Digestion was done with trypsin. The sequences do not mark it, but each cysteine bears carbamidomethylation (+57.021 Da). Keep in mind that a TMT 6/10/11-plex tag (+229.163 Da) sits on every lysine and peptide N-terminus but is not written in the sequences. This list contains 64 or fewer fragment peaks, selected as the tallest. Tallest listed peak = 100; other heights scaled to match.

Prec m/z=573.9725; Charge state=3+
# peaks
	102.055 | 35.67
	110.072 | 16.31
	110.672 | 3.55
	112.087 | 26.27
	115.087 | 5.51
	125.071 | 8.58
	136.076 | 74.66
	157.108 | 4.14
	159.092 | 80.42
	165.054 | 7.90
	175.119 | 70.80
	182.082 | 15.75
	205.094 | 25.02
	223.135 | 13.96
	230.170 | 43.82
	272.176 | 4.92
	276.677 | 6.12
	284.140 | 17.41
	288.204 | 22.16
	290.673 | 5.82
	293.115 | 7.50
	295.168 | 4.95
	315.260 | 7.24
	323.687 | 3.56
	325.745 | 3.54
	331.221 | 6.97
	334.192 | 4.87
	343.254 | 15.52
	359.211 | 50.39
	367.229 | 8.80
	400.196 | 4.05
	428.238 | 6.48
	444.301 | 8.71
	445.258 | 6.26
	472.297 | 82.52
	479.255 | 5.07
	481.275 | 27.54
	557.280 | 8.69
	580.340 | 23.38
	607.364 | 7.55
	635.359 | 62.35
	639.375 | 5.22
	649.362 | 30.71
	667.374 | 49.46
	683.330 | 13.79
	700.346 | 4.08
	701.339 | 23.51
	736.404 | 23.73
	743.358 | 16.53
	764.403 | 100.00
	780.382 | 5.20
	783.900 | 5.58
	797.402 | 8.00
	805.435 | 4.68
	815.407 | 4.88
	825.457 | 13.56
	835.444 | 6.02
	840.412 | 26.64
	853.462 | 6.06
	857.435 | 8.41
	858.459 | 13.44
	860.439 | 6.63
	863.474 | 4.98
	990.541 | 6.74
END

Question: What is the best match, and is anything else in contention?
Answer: EIYEVPWENRR
Posterior probability: 0.99

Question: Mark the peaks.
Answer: 102.055 Imm-E, 112.087 Imm-R-NH3, 136.076 Imm-Y, 157.108 y1-H2O, 159.092 Imm-W, 175.119 y1, 223.135 y3++, 230.170 intact tag, 284.140 internal PW, 293.115 internal YE, 331.221 y2, 359.211 b1, 400.196 internal ENR, 428.238 y3-NH3, 444.301 a2, 445.258 y3, 472.297 b2, 557.280 y4-NH3, 607.364 a3, 635.359 b3, 683.330 internal PWENR, 736.404 a4, 743.358 y5-NH3, 764.403 b4, 840.412 y6-NH3, 857.435 y6, 863.474 b5